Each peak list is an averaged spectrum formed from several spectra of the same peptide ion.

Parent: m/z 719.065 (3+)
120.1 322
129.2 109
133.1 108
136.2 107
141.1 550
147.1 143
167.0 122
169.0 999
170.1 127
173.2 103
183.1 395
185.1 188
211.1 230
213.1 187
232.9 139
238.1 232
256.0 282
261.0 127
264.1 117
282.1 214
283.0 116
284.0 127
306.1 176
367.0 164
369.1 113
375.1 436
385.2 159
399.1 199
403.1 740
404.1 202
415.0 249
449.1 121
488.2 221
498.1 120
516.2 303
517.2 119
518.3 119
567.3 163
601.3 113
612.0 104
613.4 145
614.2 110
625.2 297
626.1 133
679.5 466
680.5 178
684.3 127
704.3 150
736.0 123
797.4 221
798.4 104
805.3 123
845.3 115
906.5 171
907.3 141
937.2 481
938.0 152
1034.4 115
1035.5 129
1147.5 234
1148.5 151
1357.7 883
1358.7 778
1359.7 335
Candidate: APLPSAFIPILQ[Deamidated]TTHSLGYK
Confidence: 99%
Intensity explained: 38%
Bonds covered: 12 of 19
Peak annotations:
* 147.1 = y1
* 367.0 = y3
* 567.3 = y5
* 704.3 = y6
* 805.3 = y7
* 403.1 = y7^2+
* 906.5 = y8
* 1035.5 = y9
* 679.5 = y12^2+
* 845.3 = y15^2+
* 937.2 = y17^2+
* 169.0 = b2
* 282.1 = b3
* 684.3 = b7
* 797.4 = b8
* 264.1 = b3-18
* 141.1 = a2
* 120.1 = imm. F
* 136.2 = imm. Y
* 798.4 = b8 iso1

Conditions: Sample origin: Zea mays. Precursors were fragmented using HCD. Low-resolution MS/MS; allow 0.5 m/z on fragment masses.